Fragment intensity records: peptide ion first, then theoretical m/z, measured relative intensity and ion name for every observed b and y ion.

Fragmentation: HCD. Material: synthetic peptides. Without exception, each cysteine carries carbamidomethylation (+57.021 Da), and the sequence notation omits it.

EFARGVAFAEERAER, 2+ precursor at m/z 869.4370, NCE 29
860.422  100 = y7
782.381  35 = b14 2+
175.119  20 = y1
804.916  10 = y14 2+
660.346  7 = b6
1078.532  7 = b10
504.257  6 = b4
1563.755  6 = b14
531.300  5 = y4
1207.574  4 = b11
375.199  3 = y3
682.341  3 = b12 2+
1234.617  3 = y11
717.860  2 = b13 2+
731.383  2 = b7
617.812  1 = y11 2+
949.489  1 = b9
1434.712  1 = b13

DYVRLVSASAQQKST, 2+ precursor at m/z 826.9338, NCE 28
767.405  100 = b14 2+
1190.616  50 = b11
1318.675  50 = b12
746.420  44 = b6
335.193  39 = y3
1062.558  33 = b10
904.489  28 = b8
749.379  22 = y7
769.420  22 = y14 2+
463.251  17 = y4
991.521  17 = b9
659.841  11 = b12 2+
833.452  11 = b7
907.448  11 = y9
279.098  6 = b2
534.267  6 = b4
647.351  6 = b5
723.889  6 = b13 2+

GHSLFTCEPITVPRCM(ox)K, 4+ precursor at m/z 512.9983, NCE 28
559.296  100 = y9 2+
373.200  26 = y9 3+
707.333  25 = y5
907.449  24 = y7
643.320  21 = b6
542.272  19 = b5
454.228  17 = y7 2+
510.770  13 = y8 2+
623.818  9 = y10 2+
803.350  9 = b7
395.204  7 = b4
703.833  7 = y11 2+
806.401  6 = y6
932.393  6 = b8
195.088  5 = b2
322.164  5 = b6 2+
282.120  4 = b3
354.170  4 = y5 2+
1020.533  3 = y8
147.113  2 = y1
403.704  2 = y6 2+
1117.586  2 = y9

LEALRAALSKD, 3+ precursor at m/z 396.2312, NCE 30
472.780  100 = y9 2+
537.301  85 = y10 2+
725.430  49 = b7
262.140  41 = y2
243.134  40 = b2
349.172  24 = y3
134.045  17 = y1
437.261  8 = y8 2+
462.256  7 = y4
604.330  4 = y6
380.719  3 = y7 2+
873.515  3 = y8

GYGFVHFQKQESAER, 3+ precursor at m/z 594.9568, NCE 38
1122.554  100 = y9
630.310  89 = y10 2+
462.231  81 = y4
591.273  81 = y5
719.332  81 = y6
175.119  70 = y1
975.485  70 = y8
847.427  67 = y7
221.092  63 = b2
278.114  41 = b3
781.889  41 = y13 2+
1259.613  26 = y10
304.162  19 = y2
375.199  19 = y3
561.781  15 = y9 2+
679.844  15 = y11 2+
424.217  11 = y7 2+
661.309  11 = b6
753.378  7 = y12 2+
808.378  7 = b7

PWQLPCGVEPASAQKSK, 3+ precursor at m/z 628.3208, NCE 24
408.732  100 = y8 2+
816.457  100 = y8
679.840  83 = y13 2+
525.282  56 = b4
800.412  47 = y15 2+
412.198  41 = b3
284.139  39 = b2
839.387  32 = b7
736.382  30 = y14 2+
1067.498  23 = b9
945.500  21 = y9
938.455  20 = b8
473.254  16 = y9 2+
648.367  15 = y6
893.451  12 = y16 2+
782.365  10 = b6
719.405  8 = y7
561.336  5 = y5
147.113  4 = y1
551.299  4 = y11 2+
631.314  4 = y12 2+
1101.590  4 = y11
234.145  3 = y2
362.240  3 = y3
490.298  3 = y4
324.687  2 = y6 2+
522.788  2 = y10 2+
868.925  2 = b16 2+
1358.673  2 = y13
360.206  1 = y7 2+
1044.568  1 = y10

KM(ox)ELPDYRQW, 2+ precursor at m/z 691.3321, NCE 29
864.400  100 = y6
652.320  74 = y4
1106.526  29 = y8
977.484  19 = y7
518.264  17 = b4
730.344  15 = b6
276.138  10 = b2
1253.562  10 = y9
405.180  5 = b3
489.257  5 = y3
589.287  5 = b9 2+
767.347  5 = y5
432.704  3 = y6 2+
627.285  3 = y9 2+
205.097  2 = y1
333.156  2 = y2
525.258  2 = b8 2+
893.407  1 = b7
1049.508  1 = b8

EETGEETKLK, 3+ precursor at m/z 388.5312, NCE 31
402.727  100 = y7 2+
147.113  82 = y1
618.382  81 = y5
453.251  55 = y8 2+
489.340  49 = y4
260.197  46 = y2
804.446  40 = y7
747.425  29 = y6
388.292  27 = y3
245.173  16 = y4 2+
259.092  13 = b2
374.216  12 = y6 2+
417.162  12 = b4
517.772  7 = y9 2+
309.695  5 = y5 2+
360.140  3 = b3

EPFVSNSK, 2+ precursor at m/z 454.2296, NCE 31
435.220  100 = y4
534.288  38 = y5
681.357  38 = y6
234.145  19 = y2
348.188  11 = y3
389.708  7 = y7 2+
147.113  6 = y1
341.182  2 = y6 2+

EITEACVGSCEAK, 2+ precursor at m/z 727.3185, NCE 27
651.277  100 = y6
910.376  78 = y8
981.413  74 = y9
1211.503  54 = y11
750.345  43 = y7
1110.455  29 = y10
243.134  27 = b2
606.255  27 = y11 2+
594.255  15 = y5
344.182  10 = b3
507.223  10 = y4
544.261  9 = b5
218.150  8 = y2
473.224  7 = b4
147.113  6 = y1
491.210  6 = y9 2+
704.292  5 = b6
347.193  4 = y3
455.691  3 = y8 2+
803.360  3 = b7
555.731  2 = y10 2+
662.797  2 = y12 2+
860.382  2 = b8

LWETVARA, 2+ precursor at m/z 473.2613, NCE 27
646.352  100 = y6
300.171  30 = b2
517.309  28 = y5
832.431  17 = y7
416.262  6 = y4
416.719  6 = y7 2+
317.193  5 = y3
429.213  3 = b3
246.156  1 = y2